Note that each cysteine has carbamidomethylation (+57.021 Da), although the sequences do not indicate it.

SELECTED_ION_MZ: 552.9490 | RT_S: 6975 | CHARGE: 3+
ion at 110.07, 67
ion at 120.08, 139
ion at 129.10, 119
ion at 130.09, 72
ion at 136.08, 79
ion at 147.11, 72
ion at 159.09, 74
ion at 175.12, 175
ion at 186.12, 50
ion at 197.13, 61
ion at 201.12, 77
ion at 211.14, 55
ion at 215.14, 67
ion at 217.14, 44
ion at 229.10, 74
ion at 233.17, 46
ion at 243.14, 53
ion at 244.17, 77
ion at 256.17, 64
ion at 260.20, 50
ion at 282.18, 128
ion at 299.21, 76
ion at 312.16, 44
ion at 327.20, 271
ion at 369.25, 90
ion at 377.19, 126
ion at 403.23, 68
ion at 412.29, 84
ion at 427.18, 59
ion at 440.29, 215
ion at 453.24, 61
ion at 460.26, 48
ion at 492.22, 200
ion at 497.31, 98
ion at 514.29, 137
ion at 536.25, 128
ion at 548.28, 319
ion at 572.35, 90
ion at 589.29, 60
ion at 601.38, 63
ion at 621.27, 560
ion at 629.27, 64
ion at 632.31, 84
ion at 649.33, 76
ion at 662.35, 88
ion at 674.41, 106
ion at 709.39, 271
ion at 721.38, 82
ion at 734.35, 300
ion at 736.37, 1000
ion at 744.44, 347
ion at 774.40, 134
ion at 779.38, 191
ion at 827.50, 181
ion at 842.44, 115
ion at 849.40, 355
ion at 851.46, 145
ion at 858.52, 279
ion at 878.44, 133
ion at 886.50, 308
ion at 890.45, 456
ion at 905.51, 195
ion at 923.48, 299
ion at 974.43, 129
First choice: KSPLAPDVDIEDMAR [very high, 99%]
Monoisotopic mass: 1655.8189 Da; Precursor mass error: +3.8 ppm; Explained intensity: 25%; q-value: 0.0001; Protein match: Cell division protein 48, putative (BN1205_058910, V5B144); Location: 914-928; Residues the ladder does not order: K1-A5, P6-D7, V8-D9, M13-A14
Fragment ions: 175.12: y1, 377.19: y3, 492.22: y4, 621.27: y5, 734.35: y6, 497.31: b5, 709.39: b7, 923.48: b9, 453.24: b9-H2O^2, 632.31: b12-NH3^2, 282.18: int PLA, 312.16: int PDV, 427.18: int PDVD

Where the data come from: Organisms in this study: Homo sapiens and Toxoplasma gondii RH. Digest: trypsin. What were the spectra measured on? Q Exactive HF.